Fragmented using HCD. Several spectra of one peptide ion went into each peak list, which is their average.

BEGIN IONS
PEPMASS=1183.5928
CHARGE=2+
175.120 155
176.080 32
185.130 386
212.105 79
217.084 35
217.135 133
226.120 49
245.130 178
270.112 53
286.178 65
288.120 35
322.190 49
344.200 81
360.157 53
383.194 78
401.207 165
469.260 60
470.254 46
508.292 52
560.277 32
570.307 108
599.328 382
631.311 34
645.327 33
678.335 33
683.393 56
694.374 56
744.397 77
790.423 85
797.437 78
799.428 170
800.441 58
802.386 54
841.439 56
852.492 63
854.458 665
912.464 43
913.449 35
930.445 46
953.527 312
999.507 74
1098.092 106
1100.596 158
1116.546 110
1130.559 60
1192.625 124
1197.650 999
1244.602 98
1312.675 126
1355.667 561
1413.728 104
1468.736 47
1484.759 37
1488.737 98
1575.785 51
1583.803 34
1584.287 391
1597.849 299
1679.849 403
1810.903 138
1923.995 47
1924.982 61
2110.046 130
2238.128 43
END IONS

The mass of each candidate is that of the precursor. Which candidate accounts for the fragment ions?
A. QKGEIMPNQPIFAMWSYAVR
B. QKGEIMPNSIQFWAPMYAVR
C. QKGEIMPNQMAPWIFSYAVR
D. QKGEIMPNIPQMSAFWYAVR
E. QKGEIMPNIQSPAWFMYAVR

Candidate D. Matches (b and y ions) = 10 for A, 8 for B, 8 for C, 15 for D and 11 for E.

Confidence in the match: 99%
Peak identities:
* 175.120 = y1+
* 508.292 = y4+
* 694.374 = y5+
* 841.439 = y6+
* 912.464 = y7+
* 999.507 = y8+
* 1130.559 = y9+
* 1355.667 = y11+
* 678.335 = y11++
* 1468.736 = y12+
* 1679.849 = y14+
* 1810.903 = y15+
* 1923.995 = y16+
* 2110.046 = y18+
* 2238.128 = y19+
* 470.254 = int. IPQM
* 1924.982 = y16+ iso1